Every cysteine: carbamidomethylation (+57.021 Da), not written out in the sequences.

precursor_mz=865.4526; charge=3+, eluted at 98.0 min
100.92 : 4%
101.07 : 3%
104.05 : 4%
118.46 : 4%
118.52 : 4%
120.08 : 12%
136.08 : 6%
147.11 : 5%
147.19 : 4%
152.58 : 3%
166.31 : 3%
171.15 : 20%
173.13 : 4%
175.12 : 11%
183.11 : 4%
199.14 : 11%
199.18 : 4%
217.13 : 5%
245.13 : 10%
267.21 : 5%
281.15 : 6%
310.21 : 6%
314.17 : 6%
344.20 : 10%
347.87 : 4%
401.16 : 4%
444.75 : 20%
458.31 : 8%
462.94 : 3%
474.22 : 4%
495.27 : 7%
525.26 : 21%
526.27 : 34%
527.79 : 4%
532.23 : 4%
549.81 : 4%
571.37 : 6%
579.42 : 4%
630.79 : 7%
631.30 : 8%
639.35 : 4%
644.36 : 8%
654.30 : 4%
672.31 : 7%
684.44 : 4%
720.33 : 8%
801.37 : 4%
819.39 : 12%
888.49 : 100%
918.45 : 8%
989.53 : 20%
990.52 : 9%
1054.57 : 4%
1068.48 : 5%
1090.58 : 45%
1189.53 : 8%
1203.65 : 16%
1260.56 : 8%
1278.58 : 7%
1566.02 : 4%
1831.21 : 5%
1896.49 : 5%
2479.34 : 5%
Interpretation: VVDGETAFVSDSALLTTPFADALVR
Probability: 99%
Formula: C116H184N28O39
Precursor mass error: +3.2 ppm
Explained intensity: 61%
Bonds covered: 13 of 24
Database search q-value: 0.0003
Measured neutral mass: 2593.336 Da
Order taken from the database: G4-A7, S10-A13, P18-F19, A20-D21, A22-V24
Peaks accounted for: 120.08 (immonium F), 171.15 (a2), 175.12 (y1), 199.14 (b2), 217.13 (internal PF-CO), 245.13 (internal PF), 314.17 (b3), 401.16 (internal VDGE), 444.75 (y8 2+), 458.31 (y4), 495.27 (y9 2+), 644.36 (y6), 654.30 (b7-H2O), 672.31 (b7), 801.37 (b8-H2O), 819.39 (b8), 888.49 (y8), 918.45 (b9), 989.53 (y9), 1090.58 (y10), 1189.53 (b12-H2O), 1203.65 (y11), 1260.56 (b13-H2O), 1278.58 (b13)

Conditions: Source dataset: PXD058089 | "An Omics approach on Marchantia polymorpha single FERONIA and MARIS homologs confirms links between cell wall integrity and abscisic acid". Source organism: Marchantia polymorpha. Sample details: run type: fraction series; material: thallus with rhizoids; pooled conditions: Tak-1, Tak-2, Mpfer-1, Mpmri-1; extract: strong cation exchange fractionation; fraction: SCX fraction 6. Digested with trypsin. The instrument in this experiment was Q Exactive Plus; ions were fragmented by HCD.